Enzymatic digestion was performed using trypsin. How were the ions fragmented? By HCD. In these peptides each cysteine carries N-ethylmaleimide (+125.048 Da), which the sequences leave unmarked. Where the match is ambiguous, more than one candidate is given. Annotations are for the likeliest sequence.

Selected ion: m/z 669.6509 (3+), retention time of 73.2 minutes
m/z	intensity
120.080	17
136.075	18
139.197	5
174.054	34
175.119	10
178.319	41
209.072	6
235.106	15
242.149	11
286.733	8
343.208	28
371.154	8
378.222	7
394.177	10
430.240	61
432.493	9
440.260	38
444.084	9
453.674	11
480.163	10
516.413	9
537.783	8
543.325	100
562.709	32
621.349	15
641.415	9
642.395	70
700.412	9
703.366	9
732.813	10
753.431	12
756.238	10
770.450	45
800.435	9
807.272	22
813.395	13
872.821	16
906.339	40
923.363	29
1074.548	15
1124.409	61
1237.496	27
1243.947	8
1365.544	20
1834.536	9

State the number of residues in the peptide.
Residue count: 16.

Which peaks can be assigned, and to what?
175.119 y1 +R, 343.208 y3 +PA, 430.240 y4 +S, 543.325 y5 +L, 642.395 y6 +V, 770.450 y7 +Q, 480.163 b3 +NHC, 807.272 b6 +PDD, 906.339 b7 +V, 453.674 b7++, 1124.409 b8 +W(+31.99), 562.709 b8++, 1237.496 b9 +L, 1365.544 b10 +Q, 732.813 b11++ +V, 753.431 y7-NH3, 242.149 int. LQ

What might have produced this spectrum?
1) NHCPDDVW(+31.99)LQVLSPAR (very likely, 90%)

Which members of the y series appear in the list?
y1, y3, y4, y5, y6 and y7.